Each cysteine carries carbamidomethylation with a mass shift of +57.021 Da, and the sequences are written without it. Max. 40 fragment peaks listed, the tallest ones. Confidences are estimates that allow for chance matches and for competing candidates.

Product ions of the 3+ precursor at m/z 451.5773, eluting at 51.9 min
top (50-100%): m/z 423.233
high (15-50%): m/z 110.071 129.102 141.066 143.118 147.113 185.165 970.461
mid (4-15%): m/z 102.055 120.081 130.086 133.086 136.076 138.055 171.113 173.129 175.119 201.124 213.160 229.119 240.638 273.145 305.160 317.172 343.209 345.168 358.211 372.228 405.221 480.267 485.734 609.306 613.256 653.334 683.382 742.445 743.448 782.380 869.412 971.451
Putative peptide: GILVTSESAHPNK
Confidence: 0.99
Close rivals: -
Elemental formula: C58H97N17O20; Monoisotopic mass: 1351.7096 Da; Mass error: +0.4 ppm; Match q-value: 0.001; Organism: Saccharomyces cerevisiae; Residues whose order the peaks leave open: G1-I2, L3-V4, S8-H10, P11-N12
Peak identities: 143.118 a2; 110.071 imm. H; 129.102 y1-H2O; 147.113 y1; 970.461 y9; 102.055 imm. E; 869.412 y8; 358.211 y3; 171.113 b2; 653.334 y6; 130.086 y1-NH3; 485.734 y9++; 782.380 y7

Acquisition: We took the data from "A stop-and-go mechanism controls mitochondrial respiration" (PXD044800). In terms of species, the sample is from Saccharomyces cerevisiae. Sample conditions: material: mitochondria. The sample was digested using trypsin. Spectra were acquired on Orbitrap Exploris 480.